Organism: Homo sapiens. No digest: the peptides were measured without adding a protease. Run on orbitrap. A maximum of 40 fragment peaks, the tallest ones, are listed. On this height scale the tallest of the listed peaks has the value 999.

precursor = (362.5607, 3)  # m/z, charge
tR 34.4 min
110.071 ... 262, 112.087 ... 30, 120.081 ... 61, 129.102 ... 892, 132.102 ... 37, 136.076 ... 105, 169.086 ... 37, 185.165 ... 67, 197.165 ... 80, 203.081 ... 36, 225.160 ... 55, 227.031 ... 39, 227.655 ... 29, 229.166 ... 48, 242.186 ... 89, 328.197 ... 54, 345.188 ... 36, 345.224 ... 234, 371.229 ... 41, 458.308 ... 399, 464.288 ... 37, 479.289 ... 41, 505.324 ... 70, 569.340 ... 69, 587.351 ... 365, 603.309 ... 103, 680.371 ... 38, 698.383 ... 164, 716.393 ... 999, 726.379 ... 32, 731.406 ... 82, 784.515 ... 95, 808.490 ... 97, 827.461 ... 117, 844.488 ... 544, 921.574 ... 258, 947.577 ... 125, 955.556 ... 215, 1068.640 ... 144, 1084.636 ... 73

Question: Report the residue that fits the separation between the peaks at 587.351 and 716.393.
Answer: A difference of 129.042 is observed; it matches glutamate (E), residue mass 129.043.

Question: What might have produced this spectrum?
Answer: KLKEEIRGL
Certainty: high

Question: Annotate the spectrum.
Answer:
  112.09 imm R-NH3
  132.10 y1
  225.16 b2-NH3
  242.19 b2
  328.20 y3-NH3
  345.22 y3
  371.23 b6++
  458.31 y4
  479.29 y8++
  569.34 y5-H2O
  587.35 y5
  698.38 y6-H2O
  716.39 y6
  827.46 y7-NH3
  844.49 y7

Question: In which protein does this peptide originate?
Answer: Golgin subfamily B member 1 (GOLGB1, Q14789), residues 2507 to 2515.

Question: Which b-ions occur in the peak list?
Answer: b2 and b6.

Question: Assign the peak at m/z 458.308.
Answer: Identity of m/z 458.308: y4 - the last 4 residues (IRGL), charge 1+.

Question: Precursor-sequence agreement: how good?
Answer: Calculated m/z: 362.5608; error: -0.2 ppm.